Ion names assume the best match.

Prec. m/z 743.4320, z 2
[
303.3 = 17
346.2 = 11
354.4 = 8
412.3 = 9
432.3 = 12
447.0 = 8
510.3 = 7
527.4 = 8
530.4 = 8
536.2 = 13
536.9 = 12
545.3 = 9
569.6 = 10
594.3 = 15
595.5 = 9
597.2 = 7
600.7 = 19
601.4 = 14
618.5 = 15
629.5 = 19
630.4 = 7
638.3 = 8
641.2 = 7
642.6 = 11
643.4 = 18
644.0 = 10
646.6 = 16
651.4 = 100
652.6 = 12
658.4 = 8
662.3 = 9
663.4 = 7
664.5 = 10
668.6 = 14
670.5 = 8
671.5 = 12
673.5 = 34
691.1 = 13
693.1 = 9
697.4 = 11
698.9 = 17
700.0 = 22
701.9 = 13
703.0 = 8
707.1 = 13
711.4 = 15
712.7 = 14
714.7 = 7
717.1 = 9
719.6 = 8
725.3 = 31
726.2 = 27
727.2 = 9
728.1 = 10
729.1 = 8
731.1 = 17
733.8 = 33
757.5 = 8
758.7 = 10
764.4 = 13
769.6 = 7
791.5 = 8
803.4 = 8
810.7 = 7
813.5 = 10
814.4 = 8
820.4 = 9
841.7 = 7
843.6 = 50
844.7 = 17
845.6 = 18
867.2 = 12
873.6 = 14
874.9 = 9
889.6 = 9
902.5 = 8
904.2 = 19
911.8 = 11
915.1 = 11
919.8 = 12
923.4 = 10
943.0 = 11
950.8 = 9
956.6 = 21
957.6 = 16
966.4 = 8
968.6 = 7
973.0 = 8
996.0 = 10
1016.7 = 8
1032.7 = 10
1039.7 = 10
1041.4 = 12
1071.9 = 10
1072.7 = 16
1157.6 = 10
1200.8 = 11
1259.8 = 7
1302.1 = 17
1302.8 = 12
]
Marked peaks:
| m/z | ion |
|---|---|
| 303.3 | y3 +GVK |
| 432.3 | y4 +E |
| 545.3 | y5 +L |
| 673.5 | y6 +K |
| 843.6 | y8 +GI |
| 956.6 | y9 +L |
| 1200.8 | y11 +ED |
| 651.4 | y12^2 +T |
| 530.4 | b5 |
| 643.4 | b6 +L |
| 813.5 | b8 +GI |
| 769.6 | y7-NH3 |
| 844.7 | y8 iso1 |
| 957.6 | y9 iso1 |
Top candidate: AITEDLGIKLEGVK
Certainty: 0.99
Chemical formula: C66H116N16O22; Precursor error: +3.0 ppm; Share of listed intensity explained: 25%; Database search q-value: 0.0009; Neutral mass: 1484.849 Da

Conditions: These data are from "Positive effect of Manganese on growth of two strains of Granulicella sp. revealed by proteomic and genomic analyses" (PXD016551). The sample is from Granulicella sp. Sample conditions: strain: WH15; genome: CP042596; material: cells (cytosolic protein extract); time: day 4 of growth; medium: PSYL5 medium. The proteins had been digested by trypsin. Mass spectrometer LTQ Orbitrap Velos, fragmentation CID. Fragment masses are of low resolution, good to about 0.5 m/z.